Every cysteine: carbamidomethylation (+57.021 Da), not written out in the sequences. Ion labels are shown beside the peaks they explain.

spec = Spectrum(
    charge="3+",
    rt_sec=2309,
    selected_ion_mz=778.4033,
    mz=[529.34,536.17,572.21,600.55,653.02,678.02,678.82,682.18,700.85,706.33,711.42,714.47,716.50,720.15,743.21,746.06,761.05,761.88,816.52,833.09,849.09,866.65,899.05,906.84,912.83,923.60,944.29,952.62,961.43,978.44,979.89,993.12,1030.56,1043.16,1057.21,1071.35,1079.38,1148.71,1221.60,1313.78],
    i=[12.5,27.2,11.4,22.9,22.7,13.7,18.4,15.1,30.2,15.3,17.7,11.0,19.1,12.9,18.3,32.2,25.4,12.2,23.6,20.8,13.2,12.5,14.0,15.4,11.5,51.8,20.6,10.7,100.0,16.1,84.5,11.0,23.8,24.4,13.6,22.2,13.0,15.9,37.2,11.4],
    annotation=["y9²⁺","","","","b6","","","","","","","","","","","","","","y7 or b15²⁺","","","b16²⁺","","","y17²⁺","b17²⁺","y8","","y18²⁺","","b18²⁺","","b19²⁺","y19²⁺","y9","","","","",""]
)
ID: TFYPGSPNQVNALQDVNLTVR [fairly high, 90%]
Modifications: none; Monoisotopic mass: 2332.1812 Da; Share of listed intensity explained: 44%; From protein: Putative ABC transport system ATP-binding protein (C8U37_108101, A0A2T5IL53); Measured neutral mass: 2332.188 Da

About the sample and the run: Organism of origin: Trichococcus patagoniensis. Conditions of this sample: strain: DSM 18806T; material: cells; treatment: growth at 30 °C; extract: French press lysate, in-gel tryptic digest; fraction: gel slice c. Enzyme: trypsin. Setup: LTQ Orbitrap, CID. Expect fragment mass errors of up to 0.5 m/z.